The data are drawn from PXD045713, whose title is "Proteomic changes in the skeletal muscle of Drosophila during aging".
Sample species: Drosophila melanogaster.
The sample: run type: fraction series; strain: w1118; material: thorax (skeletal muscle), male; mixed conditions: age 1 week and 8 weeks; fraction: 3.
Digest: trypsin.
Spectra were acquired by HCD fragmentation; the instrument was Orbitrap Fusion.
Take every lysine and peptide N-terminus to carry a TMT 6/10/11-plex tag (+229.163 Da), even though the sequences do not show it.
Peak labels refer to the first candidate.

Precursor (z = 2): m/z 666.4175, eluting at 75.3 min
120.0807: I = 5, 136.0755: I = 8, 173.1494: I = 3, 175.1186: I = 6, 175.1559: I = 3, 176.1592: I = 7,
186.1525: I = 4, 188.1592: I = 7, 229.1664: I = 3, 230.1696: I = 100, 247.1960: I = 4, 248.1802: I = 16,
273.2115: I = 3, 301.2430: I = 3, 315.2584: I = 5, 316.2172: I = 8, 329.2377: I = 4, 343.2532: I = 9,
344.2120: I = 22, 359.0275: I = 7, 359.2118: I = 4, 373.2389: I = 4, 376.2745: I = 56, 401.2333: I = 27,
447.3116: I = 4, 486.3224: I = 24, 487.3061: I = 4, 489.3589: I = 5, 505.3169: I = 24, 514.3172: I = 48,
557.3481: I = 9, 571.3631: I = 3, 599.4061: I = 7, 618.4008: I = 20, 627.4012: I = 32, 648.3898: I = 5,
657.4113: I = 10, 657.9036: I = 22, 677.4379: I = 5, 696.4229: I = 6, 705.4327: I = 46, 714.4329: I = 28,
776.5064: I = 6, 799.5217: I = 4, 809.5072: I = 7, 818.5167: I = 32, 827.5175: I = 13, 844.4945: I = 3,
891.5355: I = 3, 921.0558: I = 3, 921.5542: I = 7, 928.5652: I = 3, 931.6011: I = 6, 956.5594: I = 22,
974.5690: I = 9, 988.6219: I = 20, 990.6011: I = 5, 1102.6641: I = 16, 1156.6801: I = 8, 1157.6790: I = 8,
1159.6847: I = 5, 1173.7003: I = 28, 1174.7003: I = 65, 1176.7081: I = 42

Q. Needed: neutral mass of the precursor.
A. 1330.820 Da; that is (m/z − 1.00728) times 2.

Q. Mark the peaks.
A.
230.1696: tag ion
316.2172: a(1)+
344.2120: b(1)+
373.2389: a(2)+
376.2745: y(1)+
401.2333: b(2)+
486.3224: a(3)+
487.3061: y(2)-H2O+
505.3169: y(2)+
514.3172: b(3)+
599.4061: a(4)+
618.4008: y(3)+
627.4012: b(4)+
657.4113: precursor-H2O++
657.9036: precursor-NH3++
696.4229: b(5)-H2O+
705.4327: y(4)+
714.4329: b(5)+
799.5217: a(6)+
809.5072: b(6)-H2O+
818.5167: y(5)+
827.5175: b(6)+
928.5652: a(7)+
931.6011: y(6)+
956.5594: b(7)+
988.6219: y(7)+

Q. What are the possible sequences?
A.
1. NGLLSLEK	99%

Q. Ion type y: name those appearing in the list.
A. y1, y2, y3, y4, y5, y6 and y7.

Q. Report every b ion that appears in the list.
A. b1, b2, b3, b4, b5, b6 and b7.

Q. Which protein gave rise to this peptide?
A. (S)-3-amino-2-methylpropionate transaminase (Gabat, Q8MYV0), residues 404 to 411.